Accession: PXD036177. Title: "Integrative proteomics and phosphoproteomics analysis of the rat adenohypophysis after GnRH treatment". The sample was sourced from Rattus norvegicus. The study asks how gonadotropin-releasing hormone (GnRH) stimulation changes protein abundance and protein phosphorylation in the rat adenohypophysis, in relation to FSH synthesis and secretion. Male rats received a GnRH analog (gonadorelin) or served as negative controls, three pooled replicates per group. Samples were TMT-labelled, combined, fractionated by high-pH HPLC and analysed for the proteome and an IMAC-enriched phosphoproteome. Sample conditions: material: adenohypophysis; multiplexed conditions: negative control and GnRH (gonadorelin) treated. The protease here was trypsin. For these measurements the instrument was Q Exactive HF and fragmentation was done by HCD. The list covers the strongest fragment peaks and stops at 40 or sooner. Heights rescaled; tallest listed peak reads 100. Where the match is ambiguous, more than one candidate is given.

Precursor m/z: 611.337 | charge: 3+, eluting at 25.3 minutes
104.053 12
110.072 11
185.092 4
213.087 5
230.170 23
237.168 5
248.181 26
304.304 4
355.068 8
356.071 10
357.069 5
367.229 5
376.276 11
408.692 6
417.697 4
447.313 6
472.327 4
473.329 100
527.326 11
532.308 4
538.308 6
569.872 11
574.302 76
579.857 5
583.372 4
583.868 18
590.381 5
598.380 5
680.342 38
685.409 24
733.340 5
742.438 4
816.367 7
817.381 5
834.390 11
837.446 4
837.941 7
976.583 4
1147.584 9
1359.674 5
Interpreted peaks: y1 +K[TMT6plex] = 376.276 | y2 +P = 473.329 | y2²⁺ = 237.168 | y4 +PD = 685.409 | b8²⁺ = 574.302 | b10 +PD = 1359.674 | b10²⁺ = 680.342 | b2-NH3 = 532.308 | b4-NH3 = 742.438 | int DP-CO = 185.092 | int DP = 213.087 | intact tag = 230.170
Proposed peptide: [TMT6plex]-YRPLGSEDPDPK[TMT6plex]
Confidence: probable, 90%
Could also be: none
Modifications: a TMT 6/10/11-plex tag on the N-terminus and a TMT 6/10/11-plex tag on K12 | Formula: C76[13C]8H132N18[15N]2O25 | Monoisotopic mass: 1830.9882 Da | Cleavages seen: 3 of 11 | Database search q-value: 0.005 | Precursor neutral mass: 1830.989 Da | Stretches of unproven order: Y1-D8, P9-D10